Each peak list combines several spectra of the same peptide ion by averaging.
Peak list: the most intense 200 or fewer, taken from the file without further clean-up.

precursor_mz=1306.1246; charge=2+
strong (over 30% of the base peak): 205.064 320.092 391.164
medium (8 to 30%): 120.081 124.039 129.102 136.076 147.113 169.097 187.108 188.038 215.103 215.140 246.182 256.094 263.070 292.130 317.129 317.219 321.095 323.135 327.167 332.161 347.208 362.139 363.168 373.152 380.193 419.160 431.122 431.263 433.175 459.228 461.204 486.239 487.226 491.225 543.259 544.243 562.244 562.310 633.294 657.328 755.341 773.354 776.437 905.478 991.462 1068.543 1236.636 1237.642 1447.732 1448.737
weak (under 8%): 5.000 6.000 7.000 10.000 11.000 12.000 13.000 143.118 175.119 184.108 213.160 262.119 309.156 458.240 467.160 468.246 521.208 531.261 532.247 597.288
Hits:
- GM[+15.9949]DVLEFGGIEPNPAYETLMNAVK (prob. 0.99)
Mods: oxidation on M2
Formula: C115H179N27O38S2
Theoretical neutral mass: 2610.2346 Da
Explained intensity: 62%
Bond coverage: 14 of 23
Protein match: NADPH-dependent aldehyde reductase YqhD (yqhD, Q46856)
Taxon: Escherichia coli
Residues the ladder does not order: G1-M2, E6-E11, P12-N13, P14-A15, T18-L19
Interpreted peaks:
ion	m/z
F immonium	120.081
y1-H2O	129.102
Y immonium	136.076
y1	147.113
b2	205.064
y2	246.182
b3-CH4SO	256.094
int FGG	262.119
int PNP	309.156
int MNA	317.129
y3	317.219
b3	320.092
b3 13C	321.095
int PAY	332.161
int M[+15.9949]DV	362.139
int PNPA	380.193
a4	391.164
b4	419.160
y4	431.263
int PAYE	461.204
b5-CH4SO	468.246
b5	532.247
int PNPAY	543.259
y5	562.310
b6-CH4SO	597.288
y7	776.437
y8	905.478
y9	1068.543
y11	1236.636
y11 13C	1237.642
y13	1447.732
y13 13C	1448.737

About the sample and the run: The sample was obtained from Escherichia coli. The peptide ions were fragmented by HCD.